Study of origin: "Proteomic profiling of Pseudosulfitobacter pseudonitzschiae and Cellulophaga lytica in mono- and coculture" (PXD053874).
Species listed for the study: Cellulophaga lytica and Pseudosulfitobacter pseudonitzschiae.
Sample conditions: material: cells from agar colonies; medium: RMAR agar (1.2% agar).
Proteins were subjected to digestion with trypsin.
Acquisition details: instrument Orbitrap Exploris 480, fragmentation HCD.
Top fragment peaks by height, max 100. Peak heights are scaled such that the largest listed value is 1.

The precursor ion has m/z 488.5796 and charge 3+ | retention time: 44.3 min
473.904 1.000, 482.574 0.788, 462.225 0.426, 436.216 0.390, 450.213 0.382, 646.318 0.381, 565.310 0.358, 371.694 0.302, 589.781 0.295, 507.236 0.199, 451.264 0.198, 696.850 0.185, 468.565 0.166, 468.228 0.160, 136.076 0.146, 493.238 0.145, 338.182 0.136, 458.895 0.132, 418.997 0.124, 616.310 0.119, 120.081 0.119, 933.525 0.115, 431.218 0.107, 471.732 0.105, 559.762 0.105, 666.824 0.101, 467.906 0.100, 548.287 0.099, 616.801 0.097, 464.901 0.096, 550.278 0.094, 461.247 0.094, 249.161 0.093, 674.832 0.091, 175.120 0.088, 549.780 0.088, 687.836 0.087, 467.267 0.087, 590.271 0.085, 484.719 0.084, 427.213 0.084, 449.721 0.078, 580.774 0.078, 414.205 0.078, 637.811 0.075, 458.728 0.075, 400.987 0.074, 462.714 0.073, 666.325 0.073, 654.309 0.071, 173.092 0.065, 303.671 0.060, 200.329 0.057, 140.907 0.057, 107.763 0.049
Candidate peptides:
- ATLLGIYENLYR and a calcium ion in place of two protons (+37.947 Da), position not fixed by the fragments, probability 90%
Marked peaks: {"136.076": "imm. Y", "173.092": "b2", "175.120": "y1", "338.182": "y2", "431.218": "y10+++", "451.264": "y3", "464.901": "y11+++", "482.574": "precursor-H2O+++", "548.287": "y4-NH3", "565.310": "y4", "580.774": "y9-H2O++", "589.781": "y9++", "637.811": "y10-NH3++", "646.318": "y10++", "687.836": "y11-H2O++", "696.850": "y11++"}